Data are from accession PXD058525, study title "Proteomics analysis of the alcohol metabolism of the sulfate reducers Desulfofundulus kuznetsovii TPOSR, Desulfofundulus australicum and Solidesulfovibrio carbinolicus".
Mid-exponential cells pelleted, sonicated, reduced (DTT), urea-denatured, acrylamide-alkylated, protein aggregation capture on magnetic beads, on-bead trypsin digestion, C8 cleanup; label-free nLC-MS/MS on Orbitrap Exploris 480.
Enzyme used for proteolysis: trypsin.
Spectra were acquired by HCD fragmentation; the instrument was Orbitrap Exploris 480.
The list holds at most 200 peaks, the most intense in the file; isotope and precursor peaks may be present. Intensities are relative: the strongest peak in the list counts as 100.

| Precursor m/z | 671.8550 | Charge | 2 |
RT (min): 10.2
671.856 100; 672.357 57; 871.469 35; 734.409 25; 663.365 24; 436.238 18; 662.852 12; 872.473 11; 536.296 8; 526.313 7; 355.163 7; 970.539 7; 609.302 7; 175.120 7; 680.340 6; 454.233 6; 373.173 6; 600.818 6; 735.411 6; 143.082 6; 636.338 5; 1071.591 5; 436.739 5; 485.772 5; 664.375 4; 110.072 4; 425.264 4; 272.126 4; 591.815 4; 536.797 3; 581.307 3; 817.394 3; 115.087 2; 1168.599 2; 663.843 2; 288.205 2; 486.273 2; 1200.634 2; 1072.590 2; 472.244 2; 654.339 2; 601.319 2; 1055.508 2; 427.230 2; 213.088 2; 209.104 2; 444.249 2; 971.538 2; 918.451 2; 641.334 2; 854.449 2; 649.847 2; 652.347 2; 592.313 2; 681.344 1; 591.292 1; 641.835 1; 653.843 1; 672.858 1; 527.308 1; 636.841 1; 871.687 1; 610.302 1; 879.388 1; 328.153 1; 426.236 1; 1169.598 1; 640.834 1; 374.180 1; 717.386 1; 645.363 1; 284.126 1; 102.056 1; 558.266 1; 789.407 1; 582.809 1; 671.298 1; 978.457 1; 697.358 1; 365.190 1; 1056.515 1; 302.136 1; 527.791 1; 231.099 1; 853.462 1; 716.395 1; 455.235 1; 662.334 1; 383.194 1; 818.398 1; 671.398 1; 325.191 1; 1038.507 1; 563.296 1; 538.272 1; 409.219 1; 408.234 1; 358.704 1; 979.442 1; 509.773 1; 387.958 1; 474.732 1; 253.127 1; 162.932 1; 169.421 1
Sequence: AAETVHAHTHLR (prob. 99%)
Calculated monoisotopic mass: 1341.6902 Da | Precursor error: +3.9 ppm | Explained intensity: 88% | Cleavages seen: 11 of 11 | From protein: Rubrerythrin (C3Y92_09105, A0A4P6HKD0) | Protein positions: 46-57 | Specificity: one end was not made by the enzyme
Assignments: 102.056 immonium E, 110.072 immonium H, 115.087 a2, 143.082 b2, 175.120 y1, 209.104 internal HA, 213.088 internal ET-18, 231.099 internal ET, 272.126 b3, 284.126 internal AET-18, 288.205 y2, 302.136 internal AET, 355.163 b4-18, 358.704 y6-18^2, 373.173 b4, 374.180 b4 13C, 408.234 y3-17, 409.219 internal TVHA, 425.264 y3, 427.230 y7-18^2, 436.238 y7^2, 436.739 y7^2 13C, 444.249 a5, 454.233 b5-18, 455.235 b5-18 13C, 472.244 b5, 485.772 y8^2, 486.273 y8^2 13C, 526.313 y4, 536.296 y9^2, 536.797 y9^2 13C, 581.307 a6, 591.292 b6-18, 591.815 y10-18^2, 592.313 y10-18^2 13C, 600.818 y10^2, 601.319 y10^2 13C, 609.302 b6, 610.302 b6 13C, 636.338 y11^2, 636.841 y11^2 13C, 645.363 y5-18, 652.347 a7, 662.334 b7-18, 662.852 precursor-18^2, 671.856 precursor^2, 672.357 precursor^2 13C, 672.858 precursor^2 13C2, 680.340 b7, 681.344 b7 13C, 716.395 y6-18, 717.386 y6-17, 734.409 y6, 735.411 y6 13C, 789.407 a8, 817.394 b8, 818.398 b8 13C, 853.462 y7-18, 854.449 y7-17, 871.469 y7, 872.473 y7 13C, 918.451 b9, 970.539 y8, 971.538 y8 13C, 1055.508 b10, 1056.515 b10 13C, 1071.591 y9, 1072.590 y9 13C, 1168.599 b11, 1169.598 b11 13C, 1200.634 y10